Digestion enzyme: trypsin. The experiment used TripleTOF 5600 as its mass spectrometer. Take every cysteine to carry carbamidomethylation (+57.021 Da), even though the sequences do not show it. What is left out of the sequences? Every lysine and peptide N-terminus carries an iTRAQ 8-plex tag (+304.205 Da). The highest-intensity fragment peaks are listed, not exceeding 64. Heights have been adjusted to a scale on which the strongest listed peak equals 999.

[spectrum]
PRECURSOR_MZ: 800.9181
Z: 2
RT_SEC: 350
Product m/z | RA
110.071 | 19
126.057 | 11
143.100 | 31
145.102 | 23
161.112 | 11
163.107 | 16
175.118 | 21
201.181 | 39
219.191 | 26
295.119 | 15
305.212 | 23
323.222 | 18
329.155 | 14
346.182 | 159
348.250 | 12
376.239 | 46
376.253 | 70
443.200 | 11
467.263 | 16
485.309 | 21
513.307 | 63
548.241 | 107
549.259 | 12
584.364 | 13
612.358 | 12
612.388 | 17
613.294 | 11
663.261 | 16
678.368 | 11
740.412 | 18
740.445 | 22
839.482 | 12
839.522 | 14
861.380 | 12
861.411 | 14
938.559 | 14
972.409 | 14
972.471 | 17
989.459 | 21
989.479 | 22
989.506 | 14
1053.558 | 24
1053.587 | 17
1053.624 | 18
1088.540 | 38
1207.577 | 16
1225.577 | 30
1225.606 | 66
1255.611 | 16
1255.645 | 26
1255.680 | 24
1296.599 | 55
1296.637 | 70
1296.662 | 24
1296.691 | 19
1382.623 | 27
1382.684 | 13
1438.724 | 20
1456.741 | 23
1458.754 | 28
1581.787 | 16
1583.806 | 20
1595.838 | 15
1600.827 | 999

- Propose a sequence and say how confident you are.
  AHVQVVDSNGDR 99%

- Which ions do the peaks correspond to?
  110.071 imm(H) | 175.118 y1 | 305.212 tag ion | 329.155 y3-H2O | 348.250 a1 | 376.253 b1 | 443.200 y4-H2O | 485.309 a2 | 513.307 b2 | 548.241 y5 | 612.388 b3 | 613.294 y11²⁺ | 663.261 y6 | 740.445 b4 | 861.411 y8 | 938.559 b6 | 989.459 y9 | 1053.587 b7 | 1088.540 y10 | 1207.577 y11-H2O | 1225.606 y11 | 1600.827 prec

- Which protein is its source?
  Cupin type-1 domain-containing protein (Ahy_B06g081740, A0A444YLX0), residues 465 to 476; the same sequence is also encoded elsewhere (other genes: 3).